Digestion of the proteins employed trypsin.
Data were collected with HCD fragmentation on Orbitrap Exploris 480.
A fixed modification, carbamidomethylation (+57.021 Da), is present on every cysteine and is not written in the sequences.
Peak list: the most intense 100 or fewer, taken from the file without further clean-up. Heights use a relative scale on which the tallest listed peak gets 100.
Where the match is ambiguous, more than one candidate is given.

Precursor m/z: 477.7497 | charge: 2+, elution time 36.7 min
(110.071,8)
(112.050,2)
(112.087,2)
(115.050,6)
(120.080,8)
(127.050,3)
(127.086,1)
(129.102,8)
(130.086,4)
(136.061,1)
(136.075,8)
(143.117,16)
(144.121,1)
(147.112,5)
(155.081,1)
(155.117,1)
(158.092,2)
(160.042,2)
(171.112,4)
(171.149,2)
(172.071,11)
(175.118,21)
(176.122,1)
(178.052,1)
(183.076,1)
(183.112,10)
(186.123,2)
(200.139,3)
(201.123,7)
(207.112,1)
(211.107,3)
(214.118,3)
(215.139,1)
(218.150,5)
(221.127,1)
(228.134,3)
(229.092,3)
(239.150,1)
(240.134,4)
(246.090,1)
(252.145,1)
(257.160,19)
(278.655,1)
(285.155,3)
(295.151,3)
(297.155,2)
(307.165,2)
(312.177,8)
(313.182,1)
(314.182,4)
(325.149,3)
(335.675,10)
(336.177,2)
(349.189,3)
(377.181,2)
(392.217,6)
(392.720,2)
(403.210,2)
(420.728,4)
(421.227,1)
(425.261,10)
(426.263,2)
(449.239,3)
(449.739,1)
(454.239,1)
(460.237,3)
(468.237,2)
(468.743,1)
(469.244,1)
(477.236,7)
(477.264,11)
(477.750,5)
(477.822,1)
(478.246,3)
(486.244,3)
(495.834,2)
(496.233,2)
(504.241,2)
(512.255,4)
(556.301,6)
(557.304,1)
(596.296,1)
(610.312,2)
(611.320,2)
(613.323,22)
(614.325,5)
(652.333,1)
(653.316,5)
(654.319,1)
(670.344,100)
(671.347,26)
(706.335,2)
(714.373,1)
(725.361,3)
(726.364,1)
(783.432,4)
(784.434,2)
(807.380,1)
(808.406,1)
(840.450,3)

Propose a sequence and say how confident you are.
  GGGLGGMLHR (high)

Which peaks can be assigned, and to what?
| m/z | ion |
|---|---|
| 670.344 | y(6) |
| 671.347 | y(6) M+1 |
| 613.323 | y(5) |
| 175.118 | y(1) |
| 257.160 | a(4) |
| 143.117 | int(GL-CO) |
| 172.071 | b(3) |
| 335.675 | y(6)^2+ |
| 425.261 | y(3) |
| 312.177 | y(2) |
| 110.071 | imm(H) |
| 556.301 | y(4) |
| 115.050 | b(2) |
| 392.217 | y(7)^2+ |
| 653.316 | y(6)-NH3 |
| 614.325 | y(5) M+1 |
| 477.750 | p^2+ |
| 171.112 | int(GL) |
| 783.432 | y(7) |
| 420.728 | y(8)^2+ |
| 295.151 | y(2)-NH3 |
| 840.450 | y(8) |
| 285.155 | b(4) |
| 449.239 | y(9)^2+ |
| 228.134 | int(GGL) |
| 158.092 | y(1)-NH3 |
| 307.165 | y(5)^2+ |
| 336.177 | y(6)^2+ M+1 |
| 112.087 | imm(R-NH3) |
| 426.263 | y(3) M+1 |
| 784.434 | y(7) M+1 |
| 392.720 | y(7)^2+ M+1 |
| 421.227 | y(8)^2+ M+1 |
| 246.090 | int(GGM) |
| 313.182 | y(2) M+1 |
| 654.319 | y(6)-NH3 M+1 |
| 176.122 | y(1) M+1 |
| 144.121 | int(GL-CO) M+1 |
| 449.739 | y(9)^2+ M+1 |
| 557.304 | y(4) M+1 |
| 596.296 | y(5)-NH3 |

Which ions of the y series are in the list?
y1, y2, y3, y4, y5, y6, y7, y8 and y9.

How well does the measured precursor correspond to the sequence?
Expected m/z 477.7505; deviation -1.7 ppm.

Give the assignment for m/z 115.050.
The peak at m/z 115.050 is assigned to b(2), which represents the first 2 residues (GG), charge 1+.